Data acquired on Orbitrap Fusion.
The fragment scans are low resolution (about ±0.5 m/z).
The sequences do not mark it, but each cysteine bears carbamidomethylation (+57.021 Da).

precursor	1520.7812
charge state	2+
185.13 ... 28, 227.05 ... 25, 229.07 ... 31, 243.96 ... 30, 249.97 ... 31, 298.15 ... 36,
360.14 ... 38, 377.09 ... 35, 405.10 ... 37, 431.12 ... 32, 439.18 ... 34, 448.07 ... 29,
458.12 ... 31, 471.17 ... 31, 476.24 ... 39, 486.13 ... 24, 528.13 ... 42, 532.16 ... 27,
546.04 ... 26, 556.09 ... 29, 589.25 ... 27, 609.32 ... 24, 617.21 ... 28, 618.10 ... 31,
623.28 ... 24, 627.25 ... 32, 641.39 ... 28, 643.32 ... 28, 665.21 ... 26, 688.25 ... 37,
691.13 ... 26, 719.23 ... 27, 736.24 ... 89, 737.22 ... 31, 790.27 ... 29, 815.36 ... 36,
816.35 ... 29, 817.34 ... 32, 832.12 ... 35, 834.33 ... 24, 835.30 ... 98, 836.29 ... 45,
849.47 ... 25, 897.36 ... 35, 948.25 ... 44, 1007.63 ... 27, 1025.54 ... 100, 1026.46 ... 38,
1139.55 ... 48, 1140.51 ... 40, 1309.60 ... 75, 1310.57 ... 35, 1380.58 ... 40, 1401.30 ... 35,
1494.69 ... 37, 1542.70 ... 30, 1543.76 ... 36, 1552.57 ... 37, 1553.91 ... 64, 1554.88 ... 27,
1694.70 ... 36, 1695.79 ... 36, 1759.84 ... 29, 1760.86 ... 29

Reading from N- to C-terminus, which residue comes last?
Residue: arginine (R).

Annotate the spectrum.
y1 (185.13), y2 (298.15), a4 (377.09), b4 (405.10), a5 (448.07), b5-H2O (458.12), b5 (476.24), y4 (528.13), b6-H2O (589.25), y5-H2O (609.32), y5 (627.25), b7-NH3 (719.23), b7 (736.24), b7 iso1 (737.22), y7 (815.36), b8-H2O (817.34), b8 (835.30), b8 iso1 (836.29), b9 (948.25), y9 (1025.54), y9 iso1 (1026.46), y10 (1139.55), y10 iso1 (1140.51), y12 (1309.60), y12 iso1 (1310.57), y13 (1380.58), y14 (1494.69), y16 (1694.70), y16 iso1 (1695.79)

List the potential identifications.
  AFADAMEVIPSTLAENAGLNPISTVTELR[+10.0083], probability 99%

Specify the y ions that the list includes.
y1, y2, y4, y5, y7, y9, y10, y12, y13, y14 and y16.